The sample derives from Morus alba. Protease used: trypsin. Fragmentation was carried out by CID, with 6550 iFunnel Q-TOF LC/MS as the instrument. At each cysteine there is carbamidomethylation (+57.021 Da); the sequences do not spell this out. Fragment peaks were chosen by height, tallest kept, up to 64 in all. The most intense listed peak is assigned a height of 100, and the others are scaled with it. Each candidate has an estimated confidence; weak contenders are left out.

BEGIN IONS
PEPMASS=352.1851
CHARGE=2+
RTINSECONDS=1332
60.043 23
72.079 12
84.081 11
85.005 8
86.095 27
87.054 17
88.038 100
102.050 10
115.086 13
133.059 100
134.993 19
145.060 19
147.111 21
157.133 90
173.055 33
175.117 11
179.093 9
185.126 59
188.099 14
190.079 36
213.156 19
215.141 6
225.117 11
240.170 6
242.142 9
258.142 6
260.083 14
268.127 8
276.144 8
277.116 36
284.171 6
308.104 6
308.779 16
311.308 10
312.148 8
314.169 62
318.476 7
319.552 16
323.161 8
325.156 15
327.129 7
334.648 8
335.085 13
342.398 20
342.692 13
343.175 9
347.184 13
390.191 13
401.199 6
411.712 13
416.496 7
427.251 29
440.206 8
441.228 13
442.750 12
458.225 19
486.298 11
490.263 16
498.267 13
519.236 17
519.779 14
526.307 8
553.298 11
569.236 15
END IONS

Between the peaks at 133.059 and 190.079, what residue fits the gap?
The match is glycine (G): gap 57.020, residue mass 57.021.

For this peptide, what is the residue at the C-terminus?
Asparagine, written N.

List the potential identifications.
AIEISGN - high

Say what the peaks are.
m/z 133.06: y1
m/z 190.08: y2
m/z 277.12: y3
m/z 390.19: y4
m/z 519.24: y5
m/z 185.13: b2
m/z 314.17: b3
m/z 427.25: b4
m/z 173.06: y2-NH3
m/z 260.08: y3-NH3
m/z 553.30: b6-H2O
m/z 157.13: a2
m/z 343.18: parent-H2O 2+
m/z 145.06: internal SG
m/z 258.14: internal ISG
m/z 60.04: immonium S
m/z 86.10: immonium L/I
m/z 87.05: immonium N

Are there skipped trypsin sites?
The peptide contains none.

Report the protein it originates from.
SHSP domain-containing protein (L484_006034, W9QP55, Morus notabilis), residues 158 to 164.

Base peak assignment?
The signal at m/z 133.059 is annotated y1: the last residue (N), charge 1+.